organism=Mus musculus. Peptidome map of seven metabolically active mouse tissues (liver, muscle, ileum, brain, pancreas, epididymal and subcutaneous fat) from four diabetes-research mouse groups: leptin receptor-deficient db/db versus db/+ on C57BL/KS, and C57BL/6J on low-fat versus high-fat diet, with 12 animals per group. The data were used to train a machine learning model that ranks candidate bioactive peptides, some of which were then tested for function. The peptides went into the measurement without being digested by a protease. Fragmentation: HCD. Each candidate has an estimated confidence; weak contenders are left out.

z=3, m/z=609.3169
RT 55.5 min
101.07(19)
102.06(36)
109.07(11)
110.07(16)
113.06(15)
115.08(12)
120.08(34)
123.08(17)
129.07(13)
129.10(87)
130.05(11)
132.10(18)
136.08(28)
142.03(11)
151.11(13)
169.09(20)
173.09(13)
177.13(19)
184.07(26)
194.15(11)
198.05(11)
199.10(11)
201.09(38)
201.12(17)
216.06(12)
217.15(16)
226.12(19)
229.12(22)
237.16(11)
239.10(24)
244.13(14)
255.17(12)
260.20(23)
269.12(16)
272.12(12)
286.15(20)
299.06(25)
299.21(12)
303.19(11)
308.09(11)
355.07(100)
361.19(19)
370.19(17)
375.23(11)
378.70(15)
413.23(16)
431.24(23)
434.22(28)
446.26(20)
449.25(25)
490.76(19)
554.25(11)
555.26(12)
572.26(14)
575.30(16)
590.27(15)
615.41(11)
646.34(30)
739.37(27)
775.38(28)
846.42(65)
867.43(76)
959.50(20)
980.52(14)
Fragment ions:
132.10	y1 +I
260.20	y2 +K
375.23	y3 +D
446.26	y4 +A
575.30	y5 +E
646.34	y6 +A
775.38	y7 +E
846.42	y8 +A
959.50	y9 +I
286.15	b2 +ER
739.37	b6
370.19	b6²⁺
867.43	b7 +Q
434.22	b7²⁺
980.52	b8 +I
490.76	b8²⁺
269.12	b2-NH3
361.19	b6-H2O²⁺
102.06	a1
272.12	internal AEA
101.07	imm. Q
Sequence: ERPLNEQIAEAEADKI 0.99
Mass error: +3.9 ppm | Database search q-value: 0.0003 | From protein: Secretogranin-3 (Scg3, P47867) | Location: 42-57 | Organism: Mus musculus | Measured neutral mass: 1824.929 Da | Order taken from the database: E1-R2, P3-E6